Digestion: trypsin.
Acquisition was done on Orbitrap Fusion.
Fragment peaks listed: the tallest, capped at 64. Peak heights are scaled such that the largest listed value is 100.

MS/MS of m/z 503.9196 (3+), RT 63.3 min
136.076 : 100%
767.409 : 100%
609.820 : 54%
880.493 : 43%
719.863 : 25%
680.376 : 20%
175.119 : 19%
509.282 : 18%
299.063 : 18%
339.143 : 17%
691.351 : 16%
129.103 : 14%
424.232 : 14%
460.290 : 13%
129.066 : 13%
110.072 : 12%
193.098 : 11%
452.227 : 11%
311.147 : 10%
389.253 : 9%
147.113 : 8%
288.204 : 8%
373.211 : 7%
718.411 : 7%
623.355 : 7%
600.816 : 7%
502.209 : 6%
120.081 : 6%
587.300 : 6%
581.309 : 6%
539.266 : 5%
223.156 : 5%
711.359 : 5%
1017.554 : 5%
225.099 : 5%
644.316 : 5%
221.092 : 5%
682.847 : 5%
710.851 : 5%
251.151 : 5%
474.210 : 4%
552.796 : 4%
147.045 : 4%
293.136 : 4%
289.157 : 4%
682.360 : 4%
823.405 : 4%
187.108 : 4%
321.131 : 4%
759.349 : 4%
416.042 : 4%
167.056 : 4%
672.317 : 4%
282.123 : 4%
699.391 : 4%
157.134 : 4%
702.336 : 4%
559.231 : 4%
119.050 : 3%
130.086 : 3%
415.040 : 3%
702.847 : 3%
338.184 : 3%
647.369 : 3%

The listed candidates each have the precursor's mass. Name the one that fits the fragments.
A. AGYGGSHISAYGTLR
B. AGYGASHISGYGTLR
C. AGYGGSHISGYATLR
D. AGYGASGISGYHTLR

AGYGGSHISGYATLR, option C. Matching the b and y ions to the spectrum gives 14 for A, 8 for B, 16 for C and 8 for D.

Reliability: 0.99
Peak assignments:
110.072  imm(H)
129.066  b2
136.076  imm(Y)
175.119  y1
193.098  GY-CO internal
221.092  GY internal
223.156  HI-CO internal
225.099  SH internal
251.151  HI internal
282.123  GSH internal
288.204  y2
338.184  SHI internal
339.143  GGSH internal
389.253  y3
460.290  y4
509.282  y9++
552.796  y10++
581.309  y11++
600.816  y12-H2O++
609.820  y12++
623.355  y5
680.376  y6
691.351  y13++
710.851  y14-H2O++
719.863  y14++
767.409  y7
880.493  y8
1017.554  y9